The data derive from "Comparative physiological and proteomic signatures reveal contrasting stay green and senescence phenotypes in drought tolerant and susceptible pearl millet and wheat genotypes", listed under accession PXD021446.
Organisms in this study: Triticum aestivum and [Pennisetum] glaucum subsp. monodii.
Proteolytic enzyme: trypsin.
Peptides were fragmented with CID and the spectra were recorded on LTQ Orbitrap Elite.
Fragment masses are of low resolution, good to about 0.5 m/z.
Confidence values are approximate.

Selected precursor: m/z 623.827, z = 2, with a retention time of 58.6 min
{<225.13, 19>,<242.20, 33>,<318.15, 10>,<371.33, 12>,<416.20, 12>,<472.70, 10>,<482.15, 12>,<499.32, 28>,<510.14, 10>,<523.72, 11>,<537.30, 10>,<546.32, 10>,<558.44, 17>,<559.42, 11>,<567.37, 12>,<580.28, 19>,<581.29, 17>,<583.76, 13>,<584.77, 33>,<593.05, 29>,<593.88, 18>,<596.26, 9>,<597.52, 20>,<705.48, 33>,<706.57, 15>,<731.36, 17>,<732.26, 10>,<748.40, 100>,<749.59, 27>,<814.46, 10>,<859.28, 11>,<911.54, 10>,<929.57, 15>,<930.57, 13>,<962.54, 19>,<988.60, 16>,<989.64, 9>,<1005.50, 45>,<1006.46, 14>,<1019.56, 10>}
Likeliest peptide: LQEQPAFDK[+43.0058]K 85%; or none of these 15%
Modifications: carbamylation on K9
Formula: C55H87N15O18
Calculated mass: 1245.6354 Da
Matched intensity: 49%
Bond coverage: 8 of 9
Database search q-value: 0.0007
Observed mass: 1245.639 Da
Order taken from the database: K9-K10
Peak labels: y(6) 748.40; y(8) 1005.50; b(2) 242.20; b(4) 499.32; y(6) isotope 749.59; y(4) 580.28; b(2)-NH3 225.13; b(8) 929.57; y(8) isotope 1006.46; b(3) 371.33; y(9)++ 567.37; b(7) 814.46; b(8)-H2O 911.54; y(2) 318.15; b(5) 596.26